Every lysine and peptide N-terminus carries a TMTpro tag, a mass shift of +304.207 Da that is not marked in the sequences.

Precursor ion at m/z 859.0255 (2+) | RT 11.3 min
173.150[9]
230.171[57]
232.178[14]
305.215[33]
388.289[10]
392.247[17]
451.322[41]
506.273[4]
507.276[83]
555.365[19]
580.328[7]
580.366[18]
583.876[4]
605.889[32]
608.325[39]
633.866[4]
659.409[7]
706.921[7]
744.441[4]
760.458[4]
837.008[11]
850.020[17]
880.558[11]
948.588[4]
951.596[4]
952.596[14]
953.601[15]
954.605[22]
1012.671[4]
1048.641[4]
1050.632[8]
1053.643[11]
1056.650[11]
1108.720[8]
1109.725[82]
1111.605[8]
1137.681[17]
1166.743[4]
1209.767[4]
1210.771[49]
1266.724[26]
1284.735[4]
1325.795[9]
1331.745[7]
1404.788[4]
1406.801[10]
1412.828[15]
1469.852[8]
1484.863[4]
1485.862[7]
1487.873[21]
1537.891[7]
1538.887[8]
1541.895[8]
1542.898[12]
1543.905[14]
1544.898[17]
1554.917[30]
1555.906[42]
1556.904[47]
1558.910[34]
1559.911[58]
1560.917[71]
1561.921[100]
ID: SDTPKEK
Assignment confidence: high, 99%
Modified residues: only the fixed ones; Chemical formula: C57[13C]21H132N12[15N]6O23; Error: +7.3 ppm; Explained intensity: 40%; Bonds covered: 6 of 6; Species: Mus musculus; Measured neutral mass: 1716.036 Da
Identified fragments: 305.215 (intact tag), 392.247 (b1), 451.322 (y1), 507.276 (b2), 555.365 (y4^2+), 580.328 (a3), 580.366 (y2), 605.889 (y5^2+), 608.325 (b3), 633.866 (b6^2+), 659.409 (int. PKE), 760.458 (int. TPKE), 850.020 (precursor-H2O^2+), 1012.671 (y3), 1109.725 (y4), 1137.681 (b5), 1210.771 (y5), 1266.724 (b6), 1325.795 (y6)

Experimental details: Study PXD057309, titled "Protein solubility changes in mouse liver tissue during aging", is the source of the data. This one is from Mus musculus. Liver fractions run on short gels, in-gel trypsin digestion, TMT 18-plex labelling, pooled, basic pH reverse-phase offline fractionation, nano C18 acidic LC-MS/MS (90 min) in data-dependent HCD mode. The enzyme used for digestion was trypsin. Instrument and fragmentation method: Orbitrap Exploris 480, HCD.